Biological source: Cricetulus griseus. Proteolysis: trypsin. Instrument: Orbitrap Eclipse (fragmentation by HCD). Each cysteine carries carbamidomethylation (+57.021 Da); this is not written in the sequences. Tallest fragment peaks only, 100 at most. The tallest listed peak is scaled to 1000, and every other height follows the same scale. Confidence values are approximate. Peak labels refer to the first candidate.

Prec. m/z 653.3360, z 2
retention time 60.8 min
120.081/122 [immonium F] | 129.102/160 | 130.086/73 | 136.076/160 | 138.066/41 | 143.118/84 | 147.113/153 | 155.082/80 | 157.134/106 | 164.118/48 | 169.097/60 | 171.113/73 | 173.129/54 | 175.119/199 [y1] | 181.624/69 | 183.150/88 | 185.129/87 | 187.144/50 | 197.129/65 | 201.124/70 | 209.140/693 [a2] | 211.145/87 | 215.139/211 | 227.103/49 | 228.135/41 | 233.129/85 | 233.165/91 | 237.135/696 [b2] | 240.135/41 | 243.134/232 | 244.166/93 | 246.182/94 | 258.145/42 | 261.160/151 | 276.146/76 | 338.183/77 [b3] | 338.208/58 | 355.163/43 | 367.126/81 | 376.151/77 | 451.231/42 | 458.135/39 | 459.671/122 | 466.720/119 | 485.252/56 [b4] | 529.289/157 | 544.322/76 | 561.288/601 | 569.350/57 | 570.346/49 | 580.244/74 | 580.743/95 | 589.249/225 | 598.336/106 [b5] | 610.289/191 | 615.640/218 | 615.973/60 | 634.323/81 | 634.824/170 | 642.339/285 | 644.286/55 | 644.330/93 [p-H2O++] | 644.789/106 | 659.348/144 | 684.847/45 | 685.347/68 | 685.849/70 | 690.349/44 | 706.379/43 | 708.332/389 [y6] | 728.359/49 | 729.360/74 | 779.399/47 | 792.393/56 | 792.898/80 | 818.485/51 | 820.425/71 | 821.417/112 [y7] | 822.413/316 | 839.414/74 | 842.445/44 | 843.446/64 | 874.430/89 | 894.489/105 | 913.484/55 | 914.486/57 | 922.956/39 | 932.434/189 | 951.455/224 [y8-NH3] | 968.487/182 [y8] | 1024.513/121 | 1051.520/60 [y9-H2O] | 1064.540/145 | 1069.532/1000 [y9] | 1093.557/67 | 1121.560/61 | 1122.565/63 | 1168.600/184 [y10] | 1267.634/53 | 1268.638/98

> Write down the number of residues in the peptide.
11 residues in total.

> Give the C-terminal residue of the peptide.
Residue: arginine (R).

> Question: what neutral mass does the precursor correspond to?
1304.657 Da, where the mass equals 2 times (m/z − 1.00728).

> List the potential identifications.
HVTFLPSFSDR (very high, 99%)

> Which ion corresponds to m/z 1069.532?
The identity of the m/z 1069.532 peak is y9: the last 9 residues (TFLPSFSDR), charge 1+.

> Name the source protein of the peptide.
Alpha-1,3/1,6-mannosyltransferase ALG2 (Alg2, A0A3L7I4P5), residues 296 to 306; it is shared, with other genes numbering 1.

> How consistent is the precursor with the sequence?
The theoretical m/z is 653.3329, which gives an error of +4.7 ppm.

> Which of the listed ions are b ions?
b2, b3, b4 and b5.